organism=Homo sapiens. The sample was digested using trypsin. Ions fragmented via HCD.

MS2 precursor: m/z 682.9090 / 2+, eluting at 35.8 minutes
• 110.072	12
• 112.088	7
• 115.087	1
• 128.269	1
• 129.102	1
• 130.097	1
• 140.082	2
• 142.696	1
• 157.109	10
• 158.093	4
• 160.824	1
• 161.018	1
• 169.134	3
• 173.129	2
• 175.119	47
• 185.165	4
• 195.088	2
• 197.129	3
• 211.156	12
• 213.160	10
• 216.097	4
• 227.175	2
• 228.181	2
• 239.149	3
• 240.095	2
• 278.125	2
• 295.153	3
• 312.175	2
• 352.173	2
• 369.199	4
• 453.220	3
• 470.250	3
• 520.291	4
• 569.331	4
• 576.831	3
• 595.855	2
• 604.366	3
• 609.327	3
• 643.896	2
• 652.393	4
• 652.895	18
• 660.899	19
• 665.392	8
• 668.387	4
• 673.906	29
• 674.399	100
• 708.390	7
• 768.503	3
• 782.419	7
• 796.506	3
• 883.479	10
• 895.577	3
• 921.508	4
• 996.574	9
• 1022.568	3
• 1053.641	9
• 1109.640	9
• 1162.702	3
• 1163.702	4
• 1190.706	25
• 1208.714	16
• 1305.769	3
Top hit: RVLLTNVVTGHR [99%]
Modifications: none | Mass error: -1.0 ppm | Precursor neutral mass: 1363.803 Da | Stretches of unproven order: none
Peak labels:
precursor-NH3++	674.40
y_1+	175.12
precursor-H2O++	673.91
b_11+	1190.71
y_11+	1208.71
immonium H	110.07
int VL	213.16
y_1-H2O+	157.11
y_8+	883.48
b_10+	1053.64
y_9+	996.57
y_10+	1109.64
immonium R-NH3	112.09
y_7+	782.42
int VL-CO	185.17
y_6+	668.39
y_3+	369.20
int TN	216.10
y_1-NH3+	158.09
a_11+ isotope	1163.70
b_2-NH3+	239.15
a_11+	1162.70
y_4-NH3+	453.22
b_7+	796.51
y_2-NH3+	295.15
b_8+	895.58
y_4+	470.25
b_11++	595.86
y_2+	312.18
y_3-NH3+	352.17
a_2+	228.18
int GH	195.09
int LL	227.18